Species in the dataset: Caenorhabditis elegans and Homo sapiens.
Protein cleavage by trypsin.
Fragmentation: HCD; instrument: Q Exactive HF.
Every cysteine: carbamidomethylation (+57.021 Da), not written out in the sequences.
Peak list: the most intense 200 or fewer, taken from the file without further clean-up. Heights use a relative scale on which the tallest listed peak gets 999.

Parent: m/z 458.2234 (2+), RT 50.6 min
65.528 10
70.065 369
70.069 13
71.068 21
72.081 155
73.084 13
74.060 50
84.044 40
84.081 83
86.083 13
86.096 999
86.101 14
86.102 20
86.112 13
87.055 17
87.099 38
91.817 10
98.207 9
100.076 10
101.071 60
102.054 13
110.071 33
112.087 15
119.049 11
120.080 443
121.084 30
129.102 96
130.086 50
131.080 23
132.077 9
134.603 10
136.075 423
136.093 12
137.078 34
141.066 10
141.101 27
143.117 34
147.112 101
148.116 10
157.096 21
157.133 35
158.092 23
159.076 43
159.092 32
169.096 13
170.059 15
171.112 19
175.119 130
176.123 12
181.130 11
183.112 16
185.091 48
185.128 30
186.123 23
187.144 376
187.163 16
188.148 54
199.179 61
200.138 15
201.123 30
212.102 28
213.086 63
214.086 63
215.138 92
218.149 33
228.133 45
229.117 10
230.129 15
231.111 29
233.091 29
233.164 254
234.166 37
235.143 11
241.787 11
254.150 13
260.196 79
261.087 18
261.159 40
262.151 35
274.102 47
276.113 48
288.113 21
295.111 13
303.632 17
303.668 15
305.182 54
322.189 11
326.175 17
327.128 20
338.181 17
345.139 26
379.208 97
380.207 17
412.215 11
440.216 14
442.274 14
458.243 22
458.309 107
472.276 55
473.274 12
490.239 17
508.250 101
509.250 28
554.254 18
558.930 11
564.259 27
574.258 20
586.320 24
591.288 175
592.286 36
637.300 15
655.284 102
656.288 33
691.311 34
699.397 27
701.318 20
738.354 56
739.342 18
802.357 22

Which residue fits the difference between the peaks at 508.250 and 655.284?
Subtraction gives 147.034, which matches the residue mass of methionine (M) with oxidation (147.035).

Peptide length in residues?
The peptide has 7 residues.

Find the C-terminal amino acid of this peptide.
Arginine [R].

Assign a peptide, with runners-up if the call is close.
LFM(+15.99)EGFR (high, 99%)

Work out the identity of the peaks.
175.119 y1, 322.189 y2, 379.208 y3, 508.250 y4, 655.284 y5, 802.357 y6, 261.159 b2, 158.092 y1-NH3, 490.239 y4-H2O, 591.288 y5-CH4SO, 738.354 y6-CH4SO, 233.164 a2, 84.044 E-H2O immonium, 86.096 L/I immonium, 102.054 E immonium, 112.087 R-NH3 immonium, 120.080 F immonium, 121.084 F immonium iso1, 176.123 y1 iso1, 234.166 a2 iso1, 380.207 y3 iso1, 509.250 y4 iso1, 592.286 y5-CH4SO iso1, 656.288 y5 iso1

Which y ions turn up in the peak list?
y1, y2, y3, y4, y5 and y6.

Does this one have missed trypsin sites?
No missed sites.

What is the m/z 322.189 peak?
m/z 322.189 = y2; the last 2 residues (FR), charge 1+.

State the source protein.
Protein lin-28 homolog B (LIN28B, Q6ZN17, Homo sapiens), residues 69 to 75.